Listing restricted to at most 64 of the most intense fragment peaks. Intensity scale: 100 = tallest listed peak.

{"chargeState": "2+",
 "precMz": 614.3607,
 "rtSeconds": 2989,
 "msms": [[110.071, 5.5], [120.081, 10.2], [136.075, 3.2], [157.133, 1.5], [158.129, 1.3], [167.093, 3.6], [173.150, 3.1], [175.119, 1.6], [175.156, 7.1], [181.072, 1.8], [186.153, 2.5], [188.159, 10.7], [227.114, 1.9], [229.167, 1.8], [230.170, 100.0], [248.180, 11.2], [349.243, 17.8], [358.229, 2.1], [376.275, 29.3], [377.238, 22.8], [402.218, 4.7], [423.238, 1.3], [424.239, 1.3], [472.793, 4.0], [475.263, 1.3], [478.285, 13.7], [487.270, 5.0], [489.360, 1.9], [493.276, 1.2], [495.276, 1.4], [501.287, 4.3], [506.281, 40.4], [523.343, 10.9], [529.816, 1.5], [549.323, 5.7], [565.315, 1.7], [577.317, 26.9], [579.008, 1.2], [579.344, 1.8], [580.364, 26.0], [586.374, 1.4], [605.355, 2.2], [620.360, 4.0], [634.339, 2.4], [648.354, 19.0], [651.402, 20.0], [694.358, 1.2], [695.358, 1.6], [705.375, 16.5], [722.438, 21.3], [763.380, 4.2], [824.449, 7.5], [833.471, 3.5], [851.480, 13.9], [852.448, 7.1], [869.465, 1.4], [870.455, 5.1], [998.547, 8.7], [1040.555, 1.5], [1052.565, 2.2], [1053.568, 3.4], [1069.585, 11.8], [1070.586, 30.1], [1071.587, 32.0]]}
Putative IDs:
- [TMT6plex]-FEAAGFK[TMT6plex], probability 0.99
Formula: C53[13C]8H92N10[15N]2O14 | Calculated monoisotopic mass: 1226.7065 Da | Bond coverage: 6 of 6 | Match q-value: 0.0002 | Neutral mass: 1226.707 Da | Residues whose order the peaks leave open: none
Marked peaks: 120.08 -> imm F | 230.17 -> intact tag | 349.24 -> a1 | 376.28 -> y1 | 377.24 -> b1 | 478.29 -> a2 | 506.28 -> b2 | 523.34 -> y2 | 549.32 -> a3 | 577.32 -> b3 | 580.36 -> y3 | 605.36 -> prec-H2O(2+) | 620.36 -> a4 | 648.35 -> b4 | 651.40 -> y4 | 705.38 -> b5 | 722.44 -> y5 | 824.45 -> a6 | 833.47 -> y6-H2O | 851.48 -> y6 | 852.45 -> b6

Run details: Protein digestion was performed with trypsin.